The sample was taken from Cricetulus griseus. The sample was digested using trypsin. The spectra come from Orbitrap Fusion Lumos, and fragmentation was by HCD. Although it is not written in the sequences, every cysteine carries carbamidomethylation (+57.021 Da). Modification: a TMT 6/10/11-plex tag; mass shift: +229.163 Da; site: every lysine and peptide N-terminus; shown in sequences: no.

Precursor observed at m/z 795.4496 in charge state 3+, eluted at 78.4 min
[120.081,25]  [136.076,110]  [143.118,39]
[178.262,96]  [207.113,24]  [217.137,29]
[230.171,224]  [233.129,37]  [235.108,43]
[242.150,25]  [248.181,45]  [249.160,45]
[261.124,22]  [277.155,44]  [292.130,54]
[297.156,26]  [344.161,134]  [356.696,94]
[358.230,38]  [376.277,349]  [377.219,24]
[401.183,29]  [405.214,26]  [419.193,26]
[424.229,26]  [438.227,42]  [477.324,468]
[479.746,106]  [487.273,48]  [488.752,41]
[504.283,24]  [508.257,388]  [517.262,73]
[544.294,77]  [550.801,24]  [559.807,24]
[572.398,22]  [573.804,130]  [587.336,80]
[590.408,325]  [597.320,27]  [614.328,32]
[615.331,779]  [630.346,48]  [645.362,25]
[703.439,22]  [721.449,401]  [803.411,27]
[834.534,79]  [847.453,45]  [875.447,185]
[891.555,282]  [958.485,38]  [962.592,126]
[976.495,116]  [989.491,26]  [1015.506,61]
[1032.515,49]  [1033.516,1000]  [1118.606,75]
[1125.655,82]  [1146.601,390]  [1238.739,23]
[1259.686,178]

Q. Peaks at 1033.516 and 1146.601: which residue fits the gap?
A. The residue matching the gap of 113.085 is leucine or isoleucine (L/I), residue mass 113.084.

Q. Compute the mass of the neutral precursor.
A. 2383.327 Da, found by subtracting 1.00728 from the m/z and multiplying the difference by 3.

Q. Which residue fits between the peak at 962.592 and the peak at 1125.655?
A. The match is tyrosine (Y): gap 163.063, residue mass 163.063.

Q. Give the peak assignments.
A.
376.277,y(1) +K
477.324,y(2) +T
590.408,y(3) +L
721.449,y(4) +M
834.534,y(5) +I
891.555,y(6) +G
962.592,y(7) +A
1125.655,y(8) +Y
1238.739,y(9) +L
358.230,b(1) +Q
487.273,b(2) +E
544.294,b(3) +G
615.331,b(4) +A
875.447,b(6) +PY
976.495,b(7) +T
1033.516,b(8) +G
1146.601,b(9) +I
1259.686,b(10) +L
572.398,y(3)-H2O
703.439,y(4)-H2O
597.320,b(4)-H2O
958.485,b(7)-H2O
1015.506,b(8)-H2O
587.336,a(4)
847.453,a(6)
1118.606,a(9)
207.113,internal-YA-CO
233.129,internal-PY-CO
235.108,internal-YA
242.150,internal-AGI
249.160,internal-LY-CO
261.124,internal-PY
277.155,internal-LY
292.130,internal-YAG
405.214,internal-LYAG
419.193,internal-PYTG
645.362,internal-PYTGIL
136.076,Imm-Y
230.171,tag ion

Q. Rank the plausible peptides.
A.
- QEGAPYTGILYAGIMLTK: very strong

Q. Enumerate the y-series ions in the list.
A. y1, y2, y3, y4, y5, y6, y7, y8 and y9.

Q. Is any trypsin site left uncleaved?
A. No.